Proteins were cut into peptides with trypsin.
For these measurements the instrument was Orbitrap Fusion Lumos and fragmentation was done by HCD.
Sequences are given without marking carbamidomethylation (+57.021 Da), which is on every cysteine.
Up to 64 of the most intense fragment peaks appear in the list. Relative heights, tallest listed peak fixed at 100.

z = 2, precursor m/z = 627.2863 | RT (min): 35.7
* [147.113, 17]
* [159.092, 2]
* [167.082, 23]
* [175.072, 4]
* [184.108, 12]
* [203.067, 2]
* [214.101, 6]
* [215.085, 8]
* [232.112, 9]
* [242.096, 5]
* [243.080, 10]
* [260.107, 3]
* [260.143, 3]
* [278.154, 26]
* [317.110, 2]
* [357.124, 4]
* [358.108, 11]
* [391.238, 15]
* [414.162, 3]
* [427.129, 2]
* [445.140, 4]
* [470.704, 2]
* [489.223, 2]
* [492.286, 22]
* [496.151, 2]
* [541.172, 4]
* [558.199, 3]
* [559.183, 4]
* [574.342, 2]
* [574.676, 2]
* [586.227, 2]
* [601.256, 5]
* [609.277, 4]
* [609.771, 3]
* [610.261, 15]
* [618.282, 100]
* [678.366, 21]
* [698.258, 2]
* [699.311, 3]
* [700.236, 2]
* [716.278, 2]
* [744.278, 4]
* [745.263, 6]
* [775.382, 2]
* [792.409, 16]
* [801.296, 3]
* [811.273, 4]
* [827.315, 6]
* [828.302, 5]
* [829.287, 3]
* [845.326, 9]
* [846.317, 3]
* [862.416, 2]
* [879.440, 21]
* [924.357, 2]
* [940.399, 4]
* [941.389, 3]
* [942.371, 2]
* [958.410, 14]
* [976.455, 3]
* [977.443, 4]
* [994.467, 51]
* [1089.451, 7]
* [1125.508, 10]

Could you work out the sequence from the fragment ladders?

Since the precursor at m/z 627.2863 has charge 2+, its neutral mass is 1252.558 Da.

y-ion ladder, read starting at the C-terminus, from H2O plus a proton (19.018):
y1 147.113: +128.095 = K
y2 278.154: +131.041 = M
y3 391.238: +113.084 = L/I
y4 492.286: +101.048 = T
y5 678.366: +186.080 = W
y6 792.409: +114.043 = N
y7 879.440: +87.031 = S
y8 994.467: +115.027 = D
y9 1125.508: +131.041 = M
Mass difference, last y ion to MH+: 128.06 = Q

The peptide that matches is QMDSNWTLMK, with a calculated mass of 1252.558 Da. Note that the steps do not separate L from I.

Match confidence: very high, 99%
Interpreted peaks:
147.113	y1
159.092	W immonium
175.072	internal DS-CO
203.067	internal DS
232.112	a2
242.096	b2-H2O
243.080	b2-NH3
260.107	b2
260.143	y2-H2O
278.154	y2
317.110	internal DSN
357.124	b3-H2O
358.108	b3-NH3
391.238	y3
445.140	b4-NH3
489.223	y8-NH3 2+
492.286	y4
558.199	b5-H2O
559.183	b5-NH3
618.282	prec-H2O 2+
678.366	y5
744.278	b6-H2O
745.263	b6-NH3
775.382	y6-NH3
792.409	y6
845.326	b7-H2O
846.317	b7-NH3
862.416	y7-NH3
879.440	y7
958.410	b8-H2O
976.455	y8-H2O
977.443	y8-NH3
994.467	y8
1089.451	b9-H2O
1125.508	y9